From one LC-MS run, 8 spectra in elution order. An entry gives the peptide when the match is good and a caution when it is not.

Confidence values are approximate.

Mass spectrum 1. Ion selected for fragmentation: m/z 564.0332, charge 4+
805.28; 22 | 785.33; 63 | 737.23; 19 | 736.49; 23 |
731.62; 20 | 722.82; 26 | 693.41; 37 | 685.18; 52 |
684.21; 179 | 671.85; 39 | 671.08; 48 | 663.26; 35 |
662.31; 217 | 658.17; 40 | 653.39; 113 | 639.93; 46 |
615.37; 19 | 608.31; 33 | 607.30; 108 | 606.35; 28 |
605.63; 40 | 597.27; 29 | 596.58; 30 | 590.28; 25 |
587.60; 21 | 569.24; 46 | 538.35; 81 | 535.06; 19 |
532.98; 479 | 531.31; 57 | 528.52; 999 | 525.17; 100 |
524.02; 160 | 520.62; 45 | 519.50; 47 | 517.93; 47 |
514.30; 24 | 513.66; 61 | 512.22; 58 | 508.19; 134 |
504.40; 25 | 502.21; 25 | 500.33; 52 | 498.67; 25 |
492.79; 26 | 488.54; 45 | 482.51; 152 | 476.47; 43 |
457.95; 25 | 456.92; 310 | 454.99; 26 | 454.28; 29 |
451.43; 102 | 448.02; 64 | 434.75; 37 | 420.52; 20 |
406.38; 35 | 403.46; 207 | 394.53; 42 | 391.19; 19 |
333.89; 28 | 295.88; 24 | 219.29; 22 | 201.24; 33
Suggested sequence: [+304.2054]-TYDPSGDSTLP[+15.9949]TC[+57.0215]SK[+304.2054]
Assignment confidence: 75%
Other candidates: n/a
Ions assigned: 451.43 -> y1 | 538.35 -> y2 | 456.92 -> y5^2 | 607.30 -> y8^2 | 406.38 -> b1 | 569.24 -> b2 | 684.21 -> b3 | 662.31 -> b10-18^2 | 685.18 -> b3 isotope

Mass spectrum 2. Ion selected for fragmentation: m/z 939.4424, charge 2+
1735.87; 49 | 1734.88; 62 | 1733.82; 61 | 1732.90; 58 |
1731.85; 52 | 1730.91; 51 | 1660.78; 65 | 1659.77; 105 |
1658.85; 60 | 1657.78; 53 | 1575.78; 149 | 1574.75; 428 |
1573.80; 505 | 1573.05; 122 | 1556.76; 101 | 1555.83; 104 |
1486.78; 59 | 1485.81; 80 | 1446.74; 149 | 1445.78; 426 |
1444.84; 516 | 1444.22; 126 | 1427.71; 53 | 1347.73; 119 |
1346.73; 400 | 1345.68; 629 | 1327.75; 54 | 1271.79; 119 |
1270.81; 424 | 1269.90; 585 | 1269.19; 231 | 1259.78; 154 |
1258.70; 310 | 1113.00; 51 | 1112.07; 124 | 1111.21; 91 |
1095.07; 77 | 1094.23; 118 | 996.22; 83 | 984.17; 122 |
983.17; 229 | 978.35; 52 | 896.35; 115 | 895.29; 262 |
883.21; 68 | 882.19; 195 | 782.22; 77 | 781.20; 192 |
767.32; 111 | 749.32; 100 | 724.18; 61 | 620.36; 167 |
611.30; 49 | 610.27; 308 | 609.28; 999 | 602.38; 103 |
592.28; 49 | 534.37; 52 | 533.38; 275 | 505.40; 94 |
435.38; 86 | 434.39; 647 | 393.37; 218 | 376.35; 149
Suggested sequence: [+304.2054]-EVSFQTTGDSEW[+31.9898]R
Assignment confidence: 90%
Other candidates: n/a
Ions assigned: 393.37 -> y2 | 609.28 -> y4 | 724.18 -> y5 | 781.20 -> y6 | 882.19 -> y7 | 983.17 -> y8 | 1111.21 -> y9 | 1258.70 -> y10 | 1345.68 -> y11 | 1444.84 -> y12 | 434.39 -> b1 | 533.38 -> b2 | 620.36 -> b3 | 767.32 -> b4 | 895.29 -> b5 | 1269.90 -> b9 | 1485.81 -> b11 | 1327.75 -> y11-18 | 1427.71 -> y12-17 | 602.38 -> b3-18 | 749.32 -> b4-18 | 978.35 -> b6-18 | 505.40 -> a2 | 435.38 -> b1 isotope | 534.37 -> b2 isotope | 610.27 -> y4 isotope | 782.22 -> y6 isotope | 883.21 -> y7 isotope | 896.35 -> b5 isotope | 984.17 -> y8 isotope | 1259.78 -> y10 isotope | 1270.81 -> b9 isotope | 1346.73 -> y11 isotope | 1445.78 -> y12 isotope | 1486.78 -> b11 isotope

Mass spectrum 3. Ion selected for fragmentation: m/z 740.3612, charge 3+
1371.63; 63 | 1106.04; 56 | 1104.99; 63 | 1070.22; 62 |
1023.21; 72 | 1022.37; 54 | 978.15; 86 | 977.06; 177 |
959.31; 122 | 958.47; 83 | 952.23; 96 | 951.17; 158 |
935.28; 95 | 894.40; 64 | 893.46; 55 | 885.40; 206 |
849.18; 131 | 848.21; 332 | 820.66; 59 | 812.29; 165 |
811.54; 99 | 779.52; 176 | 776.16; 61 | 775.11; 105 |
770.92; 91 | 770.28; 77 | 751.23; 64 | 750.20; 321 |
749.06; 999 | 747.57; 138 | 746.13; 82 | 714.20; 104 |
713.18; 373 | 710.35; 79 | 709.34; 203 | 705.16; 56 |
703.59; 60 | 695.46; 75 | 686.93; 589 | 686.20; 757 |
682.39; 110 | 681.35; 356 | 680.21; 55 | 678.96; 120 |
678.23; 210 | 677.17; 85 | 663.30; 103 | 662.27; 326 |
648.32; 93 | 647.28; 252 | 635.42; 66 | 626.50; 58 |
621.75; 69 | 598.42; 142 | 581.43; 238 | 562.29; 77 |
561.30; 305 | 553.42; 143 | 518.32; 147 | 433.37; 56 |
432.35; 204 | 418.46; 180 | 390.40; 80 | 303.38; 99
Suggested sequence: [+304.2054]-LYQP[+15.9949]EYQEVSTEEQR
Assignment confidence: 70%
Other candidates: n/a
Ions assigned: 432.35 -> y3 | 561.30 -> y4 | 662.27 -> y5 | 749.06 -> y6 | 848.21 -> y7 | 418.46 -> b1 | 581.43 -> b2 | 709.34 -> b3 | 621.75 -> b7^2 | 1371.63 -> b8 | 686.20 -> b8^2 | 779.52 -> b10^2 | 894.40 -> b12^2 | 1023.21 -> b14^2 | 770.28 -> b10-18^2 | 885.40 -> b12-18^2 | 390.40 -> a1 | 681.35 -> a3 | 553.42 -> y9^2 or a2 | 959.31 -> b13^2 or y8-18 | 433.37 -> y3 isotope | 562.29 -> y4 isotope | 663.30 -> y5 isotope | 710.35 -> b3 isotope | 750.20 -> y6 isotope | 849.18 -> y7 isotope

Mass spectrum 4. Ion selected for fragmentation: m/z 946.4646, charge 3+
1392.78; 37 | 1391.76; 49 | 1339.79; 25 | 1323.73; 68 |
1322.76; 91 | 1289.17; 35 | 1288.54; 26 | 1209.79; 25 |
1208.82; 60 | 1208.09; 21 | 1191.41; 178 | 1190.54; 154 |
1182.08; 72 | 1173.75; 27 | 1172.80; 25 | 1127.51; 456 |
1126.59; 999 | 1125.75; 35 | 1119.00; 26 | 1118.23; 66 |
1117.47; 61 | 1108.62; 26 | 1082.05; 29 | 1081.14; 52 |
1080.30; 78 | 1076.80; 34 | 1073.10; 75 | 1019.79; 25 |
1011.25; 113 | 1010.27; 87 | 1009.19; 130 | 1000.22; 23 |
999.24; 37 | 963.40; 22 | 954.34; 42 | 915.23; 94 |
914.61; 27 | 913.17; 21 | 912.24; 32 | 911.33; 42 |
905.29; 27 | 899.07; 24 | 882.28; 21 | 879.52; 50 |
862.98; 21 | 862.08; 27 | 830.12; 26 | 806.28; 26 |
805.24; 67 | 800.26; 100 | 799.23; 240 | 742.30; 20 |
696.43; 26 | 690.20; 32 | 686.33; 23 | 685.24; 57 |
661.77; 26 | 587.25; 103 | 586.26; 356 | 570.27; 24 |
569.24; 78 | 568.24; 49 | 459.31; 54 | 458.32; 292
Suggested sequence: [+304.2054]-ANSLDGFAQNC[+57.0215]P[+15.9949]QDSINVQPVSR
Assignment confidence: 70%
Other candidates: n/a
Ions assigned: 458.32 -> y4 | 586.26 -> y5 | 685.24 -> y6 | 799.23 -> y7 | 879.52 -> y15^2 | 915.23 -> y16^2 | 690.20 -> b4 | 805.24 -> b5 | 1009.19 -> b7 | 1080.30 -> b8 | 963.40 -> b15^2 | 1126.59 -> b18^2 | 1288.54 -> b21^2 | 568.24 -> y5-18 | 1191.41 -> b9-17 | 1011.25 -> b16-18^2 or b16-17^2 | 1190.54 -> b19^2 or b9-18 | 1322.76 -> b10 or b22-18^2 | 459.31 -> y4 isotope | 587.25 -> y5 isotope | 686.33 -> y6 isotope | 800.26 -> y7 isotope | 806.28 -> b5 isotope | 1010.27 -> b7 isotope | 1081.14 -> b8 isotope

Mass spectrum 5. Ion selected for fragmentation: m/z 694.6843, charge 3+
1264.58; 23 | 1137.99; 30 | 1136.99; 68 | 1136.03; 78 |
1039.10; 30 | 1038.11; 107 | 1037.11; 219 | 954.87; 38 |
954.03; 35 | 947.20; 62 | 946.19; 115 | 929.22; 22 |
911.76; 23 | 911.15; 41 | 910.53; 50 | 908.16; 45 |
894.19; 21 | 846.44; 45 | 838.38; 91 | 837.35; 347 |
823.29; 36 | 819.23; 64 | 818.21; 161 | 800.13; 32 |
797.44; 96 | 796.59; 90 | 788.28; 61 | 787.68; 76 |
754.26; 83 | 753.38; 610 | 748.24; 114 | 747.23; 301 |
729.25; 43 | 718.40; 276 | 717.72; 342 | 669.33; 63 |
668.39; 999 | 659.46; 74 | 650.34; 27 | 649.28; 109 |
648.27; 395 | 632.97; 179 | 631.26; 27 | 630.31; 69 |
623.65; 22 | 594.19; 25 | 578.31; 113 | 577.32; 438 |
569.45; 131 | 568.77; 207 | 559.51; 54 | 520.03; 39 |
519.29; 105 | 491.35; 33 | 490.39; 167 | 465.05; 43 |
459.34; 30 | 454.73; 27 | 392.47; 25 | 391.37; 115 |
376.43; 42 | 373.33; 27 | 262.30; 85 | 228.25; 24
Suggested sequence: [+304.2054]-AW[+31.9898]QDAEVQAVASVESR
Assignment confidence: 90%
Other candidates: n/a
Ions assigned: 262.30 -> y2 | 391.37 -> y3 | 490.39 -> y4 | 577.32 -> y5 | 648.27 -> y6 | 747.23 -> y7 | 818.21 -> y8 | 594.19 -> b2 | 837.35 -> b4 | 519.29 -> b6^2 | 568.77 -> b7^2 | 1264.58 -> b8 | 632.97 -> b8^2 | 668.39 -> b9^2 | 717.72 -> b10^2 | 753.38 -> b11^2 | 846.44 -> b13^2 | 911.15 -> b14^2 | 630.31 -> y6-18 | 729.25 -> y7-18 | 392.47 -> y3 isotope | 491.35 -> y4 isotope | 578.31 -> y5 isotope | 649.28 -> y6 isotope | 748.24 -> y7 isotope | 819.23 -> y8 isotope | 838.38 -> b4 isotope

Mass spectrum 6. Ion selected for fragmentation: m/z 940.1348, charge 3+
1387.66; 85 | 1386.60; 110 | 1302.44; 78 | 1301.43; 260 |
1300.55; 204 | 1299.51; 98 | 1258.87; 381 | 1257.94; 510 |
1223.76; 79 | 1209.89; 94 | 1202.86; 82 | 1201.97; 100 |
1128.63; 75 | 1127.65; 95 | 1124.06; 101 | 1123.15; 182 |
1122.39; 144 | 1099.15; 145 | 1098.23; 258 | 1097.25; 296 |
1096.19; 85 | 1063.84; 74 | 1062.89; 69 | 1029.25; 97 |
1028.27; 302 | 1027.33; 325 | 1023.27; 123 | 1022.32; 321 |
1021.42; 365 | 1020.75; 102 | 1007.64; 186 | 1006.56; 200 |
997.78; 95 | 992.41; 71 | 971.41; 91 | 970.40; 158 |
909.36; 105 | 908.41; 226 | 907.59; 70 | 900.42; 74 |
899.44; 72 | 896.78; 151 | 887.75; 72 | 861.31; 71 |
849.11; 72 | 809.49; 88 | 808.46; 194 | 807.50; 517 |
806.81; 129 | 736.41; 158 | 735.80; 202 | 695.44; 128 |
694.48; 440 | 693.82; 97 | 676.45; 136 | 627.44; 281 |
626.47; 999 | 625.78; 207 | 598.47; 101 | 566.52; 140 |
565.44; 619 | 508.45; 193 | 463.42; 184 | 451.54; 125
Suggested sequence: [+304.2054]-SAYPGQITSNM[+15.9949]FCAGYLEGGK[+304.2054]
Assignment confidence: 98%
Other candidates: n/a
Ions assigned: 451.54 -> y1 | 508.45 -> y2 | 565.44 -> y3 | 694.48 -> y4 | 807.50 -> y5 | 970.40 -> y6 | 1027.33 -> y7 | 849.11 -> y13^2 | 899.44 -> y14^2 | 1097.25 -> y18^2 | 463.42 -> b2 | 626.47 -> b3 | 908.41 -> b6 | 1021.42 -> b7 | 735.80 -> b11^2 | 861.31 -> b13^2 | 896.78 -> b14^2 | 1006.56 -> b16^2 | 1062.89 -> b17^2 | 1127.65 -> b18^2 | 676.45 -> y4-18 | 887.75 -> b14-18^2 | 598.47 -> a3 | 566.52 -> y3 isotope | 627.44 -> b3 isotope | 695.44 -> y4 isotope | 808.46 -> y5 isotope | 909.36 -> b6 isotope | 971.41 -> y6 isotope

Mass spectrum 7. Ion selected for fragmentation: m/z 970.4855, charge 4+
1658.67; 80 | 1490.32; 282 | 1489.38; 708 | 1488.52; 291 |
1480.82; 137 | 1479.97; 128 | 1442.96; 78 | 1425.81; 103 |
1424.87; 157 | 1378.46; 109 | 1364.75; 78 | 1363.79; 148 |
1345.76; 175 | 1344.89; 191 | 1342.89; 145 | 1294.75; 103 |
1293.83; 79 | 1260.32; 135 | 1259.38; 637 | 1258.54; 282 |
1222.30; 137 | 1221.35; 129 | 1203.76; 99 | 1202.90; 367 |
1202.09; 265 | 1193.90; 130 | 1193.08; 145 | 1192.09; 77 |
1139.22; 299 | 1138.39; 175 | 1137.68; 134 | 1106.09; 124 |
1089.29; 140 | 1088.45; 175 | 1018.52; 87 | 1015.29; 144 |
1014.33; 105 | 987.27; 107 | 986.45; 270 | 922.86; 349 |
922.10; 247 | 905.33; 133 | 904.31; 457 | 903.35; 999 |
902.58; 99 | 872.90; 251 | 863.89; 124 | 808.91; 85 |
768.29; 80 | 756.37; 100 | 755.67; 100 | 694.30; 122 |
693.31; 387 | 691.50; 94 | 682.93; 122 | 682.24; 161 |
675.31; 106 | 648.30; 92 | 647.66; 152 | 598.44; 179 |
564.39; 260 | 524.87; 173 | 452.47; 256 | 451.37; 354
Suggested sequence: [+304.2054]-HGFETGDFVSFSEVQGM[+15.9949]VQLN[+0.9840]GC[+57.0215]QPIEIK[+304.2054]
Assignment confidence: 98%
Other candidates: n/a
Ions assigned: 451.37 -> y1 | 564.39 -> y2 | 693.31 -> y3 | 903.35 -> y5 | 1363.79 -> y9 | 1018.52 -> y15^2 | 1342.89 -> y21^2 | 524.87 -> b7^2 | 598.44 -> b8^2 | 1294.75 -> b9 | 647.66 -> b9^2 | 691.50 -> b10^2 | 872.90 -> b13^2 | 922.86 -> b14^2 | 986.45 -> b15^2 | 1015.29 -> b16^2 | 1088.45 -> b17^2 | 1138.39 -> b18^2 | 1202.09 -> b19^2 | 1258.54 -> b20^2 | 1344.89 -> b22^2 | 1424.87 -> b23^2 | 1488.52 -> b24^2 | 1658.67 -> b27^2 | 675.31 -> y3-18 | 1193.08 -> b19-18^2 | 694.30 -> y3 isotope | 904.31 -> y5 isotope | 1364.75 -> y9 isotope

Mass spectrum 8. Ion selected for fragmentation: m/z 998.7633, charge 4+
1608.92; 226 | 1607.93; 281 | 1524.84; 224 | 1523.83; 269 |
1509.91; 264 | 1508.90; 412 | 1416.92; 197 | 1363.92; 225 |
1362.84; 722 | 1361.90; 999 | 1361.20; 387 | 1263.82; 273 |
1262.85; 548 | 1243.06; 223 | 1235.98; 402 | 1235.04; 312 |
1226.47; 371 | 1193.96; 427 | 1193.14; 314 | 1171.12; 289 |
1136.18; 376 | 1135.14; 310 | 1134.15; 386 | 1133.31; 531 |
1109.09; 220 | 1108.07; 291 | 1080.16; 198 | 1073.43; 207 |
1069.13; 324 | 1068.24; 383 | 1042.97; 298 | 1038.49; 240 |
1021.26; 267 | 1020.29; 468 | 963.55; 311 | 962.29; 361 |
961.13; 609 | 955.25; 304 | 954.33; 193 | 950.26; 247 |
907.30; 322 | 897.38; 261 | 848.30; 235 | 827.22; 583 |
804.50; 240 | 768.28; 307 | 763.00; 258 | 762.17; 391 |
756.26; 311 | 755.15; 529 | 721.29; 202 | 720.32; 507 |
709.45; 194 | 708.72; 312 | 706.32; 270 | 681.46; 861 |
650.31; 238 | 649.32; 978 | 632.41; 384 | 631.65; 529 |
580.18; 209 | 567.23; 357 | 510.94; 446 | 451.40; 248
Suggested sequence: [+304.2054]-LFDLRADQELLMYSHDNIIC[+57.0215]GITSVAFSRSGR with an M+3 precursor
Assignment confidence: 30%
Other candidates: n/a
Ions assigned: 709.45 -> y6 | 580.18 -> y16^3 | 1243.06 -> y22^2 | 510.94 -> b6^2 | 827.22 -> b18^3

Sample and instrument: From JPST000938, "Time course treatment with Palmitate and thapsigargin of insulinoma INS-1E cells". The sample was sourced from Rattus rattus. Sample conditions: material: INS-1E insulinoma cells; strain: INS-1E. The digestion used trypsin. Spectra from LTQ Orbitrap Velos, fragmentation method CID. Fragments were measured at unit resolution, so match them within 0.5 m/z.